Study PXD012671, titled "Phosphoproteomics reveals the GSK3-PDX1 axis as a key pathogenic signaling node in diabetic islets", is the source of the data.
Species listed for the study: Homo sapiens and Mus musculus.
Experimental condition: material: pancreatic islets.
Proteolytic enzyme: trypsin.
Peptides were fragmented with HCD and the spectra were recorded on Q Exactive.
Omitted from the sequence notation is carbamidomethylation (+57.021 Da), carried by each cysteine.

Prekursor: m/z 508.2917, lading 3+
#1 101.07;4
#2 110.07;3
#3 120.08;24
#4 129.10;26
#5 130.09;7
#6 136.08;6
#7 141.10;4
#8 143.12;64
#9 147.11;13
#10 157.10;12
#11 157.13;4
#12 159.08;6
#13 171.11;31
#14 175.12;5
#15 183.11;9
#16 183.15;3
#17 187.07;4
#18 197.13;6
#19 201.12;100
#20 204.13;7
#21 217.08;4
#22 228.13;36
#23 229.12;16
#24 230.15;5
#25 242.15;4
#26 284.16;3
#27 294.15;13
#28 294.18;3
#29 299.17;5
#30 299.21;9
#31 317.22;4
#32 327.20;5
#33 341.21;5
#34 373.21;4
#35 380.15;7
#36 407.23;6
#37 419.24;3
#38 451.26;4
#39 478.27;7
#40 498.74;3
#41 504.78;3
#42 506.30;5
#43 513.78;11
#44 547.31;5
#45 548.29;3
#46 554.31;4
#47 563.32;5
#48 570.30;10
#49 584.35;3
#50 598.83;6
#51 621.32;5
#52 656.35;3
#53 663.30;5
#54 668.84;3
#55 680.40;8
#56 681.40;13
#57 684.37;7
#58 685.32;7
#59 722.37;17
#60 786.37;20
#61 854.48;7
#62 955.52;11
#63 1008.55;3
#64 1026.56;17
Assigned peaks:
110.07,imm. H
129.10,y1-H2O
130.09,y1-NH3
143.12,a2
147.11,y1
171.11,b2
204.13,y2
228.13,b3
242.15,AVA internal
299.21,y3-H2O
317.22,y3
327.20,b4
478.27,y9++
504.78,y10-H2O++
513.78,y10++
547.31,y5
554.31,y11-H2O++
563.32,y11++
598.83,y12++
684.37,y6
854.48,y8
955.52,y9
1008.55,y10-H2O
1026.56,y10
Top candidate: AVGVAVATGLHTELGK 0.99
Mods: none
Molecular formula: C67H115N19O21
Precursor mass error: +1.2 ppm
Backbone bonds with an ion: 12 of 15
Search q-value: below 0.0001
Protein: Sarcoplasmic/endoplasmic reticulum calcium ATPase 3 (ATP2A3, Q93084)
Organism: Homo sapiens
Measured neutral mass: 1521.853 Da
Residues the ladder does not order: A1-V2, G9-L10, T12-E13